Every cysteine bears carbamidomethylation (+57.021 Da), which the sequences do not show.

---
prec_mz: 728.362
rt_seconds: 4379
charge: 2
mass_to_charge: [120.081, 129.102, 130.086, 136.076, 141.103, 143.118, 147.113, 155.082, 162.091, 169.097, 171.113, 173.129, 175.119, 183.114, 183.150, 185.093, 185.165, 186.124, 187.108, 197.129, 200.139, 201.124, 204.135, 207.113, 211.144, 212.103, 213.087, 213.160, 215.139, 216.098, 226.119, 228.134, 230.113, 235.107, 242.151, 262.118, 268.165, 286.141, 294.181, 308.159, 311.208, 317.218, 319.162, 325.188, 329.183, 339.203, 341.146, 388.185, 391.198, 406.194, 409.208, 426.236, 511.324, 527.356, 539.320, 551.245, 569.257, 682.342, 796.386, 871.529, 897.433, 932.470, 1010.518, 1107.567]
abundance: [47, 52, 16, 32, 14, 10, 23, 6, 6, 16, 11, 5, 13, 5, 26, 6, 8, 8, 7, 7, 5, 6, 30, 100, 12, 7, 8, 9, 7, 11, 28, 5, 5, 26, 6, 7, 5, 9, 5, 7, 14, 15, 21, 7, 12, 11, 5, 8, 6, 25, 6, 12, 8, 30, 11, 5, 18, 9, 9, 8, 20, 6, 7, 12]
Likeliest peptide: SFNPLTNLYSN(deam)GK (99%)
Modifications: deamidation on N11
Chemical formula: C65H98N16O22
Intensity explained: 68%
Cleavages seen: 11 of 12
Precursor neutral mass: 1454.709 Da
Marked peaks: 147.113 [y1], 204.135 [y2], 319.162 [y3], 406.194 [y4], 569.257 [y5], 682.342 [y6], 796.386 [y7], 897.433 [y8], 1010.518 [y9], 1107.567 [y10], 235.107 [b2], 129.102 [y1-H2O], 130.086 [y1-NH3], 186.124 [y2-H2O], 187.108 [y2-NH3], 388.185 [y4-H2O], 551.245 [y5-H2O], 207.113 [a2], 183.150 [PL-CO internal], 197.129 [LT-H2O internal], 200.139 [NL-CO internal], 211.144 [PL internal], 212.103 [NP internal], 215.139 [LT internal], 216.098 [TN internal], 228.134 [NL internal], 262.118 [FN internal], 325.188 [NPL internal], 329.183 [LTN internal], 391.198 [NLY internal], 426.236 [NPLT internal], 539.320 [PLTNL internal], 120.081 [Imm-F], 136.076 [Imm-Y]

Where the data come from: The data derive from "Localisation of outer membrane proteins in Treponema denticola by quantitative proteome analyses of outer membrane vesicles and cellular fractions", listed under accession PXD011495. Biological source: Treponema denticola ATCC 35405. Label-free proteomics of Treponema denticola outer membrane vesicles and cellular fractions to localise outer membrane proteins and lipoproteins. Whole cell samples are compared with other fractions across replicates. The sample: strain: ATCC 35405. Protein digestion was performed with trypsin. Instrument: Q Exactive (fragmentation by HCD).